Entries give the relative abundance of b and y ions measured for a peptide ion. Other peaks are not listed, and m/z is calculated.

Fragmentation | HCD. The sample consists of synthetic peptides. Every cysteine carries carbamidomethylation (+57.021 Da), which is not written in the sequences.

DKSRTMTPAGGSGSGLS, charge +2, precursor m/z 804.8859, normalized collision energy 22
1. 219.134(2) [y2]
2. 244.129(2) [b2]
3. 420.209(3) [y5]
4. 487.262(2) [b4]
5. 507.241(2) [y6]
6. 564.262(3) [y7]
7. 595.285(2) [b12++]
8. 621.284(6) [y8]
9. 623.796(5) [b13++]
10. 667.312(13) [b14++]
11. 683.325(1) [y15++]
12. 695.823(26) [b15++]
13. 719.350(8) [b6]
14. 747.372(12) [y16++]
15. 752.365(100) [b16++]
16. 789.374(34) [y10]
17. 820.398(28) [b7]
18. 890.421(6) [y11]
19. 988.488(8) [b9]
20. 1045.510(4) [b10]
21. 1102.531(3) [b11]
22. 1189.563(3) [b12]
23. 1246.584(1) [b13]
24. 1365.643(1) [y15]

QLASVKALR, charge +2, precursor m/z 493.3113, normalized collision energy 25
1. 175.119(14) [y1]
2. 242.150(34) [b2]
3. 288.203(6) [y2]
4. 313.187(14) [b3]
5. 337.221(11) [y6++]
6. 359.240(14) [y3]
7. 372.740(26) [y7++]
8. 429.282(14) [y8++]
9. 487.335(29) [y4]
10. 586.404(11) [y5]
11. 673.436(34) [y6]
12. 744.473(100) [y7]
13. 811.504(3) [b8]
14. 857.557(6) [y8]

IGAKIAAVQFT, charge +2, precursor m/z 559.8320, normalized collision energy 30
1. 120.066(39) [y1]
2. 171.113(14) [b2]
3. 242.150(7) [b3]
4. 267.134(100) [y2]
5. 362.739(23) [b8++]
6. 370.245(10) [b4]
7. 395.193(7) [y3]
8. 426.769(28) [b9++]
9. 483.329(17) [b5]
10. 500.303(6) [b10++]
11. 554.366(24) [b6]
12. 625.403(65) [b7]
13. 724.472(99) [b8]
14. 852.530(98) [b9]
15. 999.599(4) [b10]
16. 1005.573(5) [y10]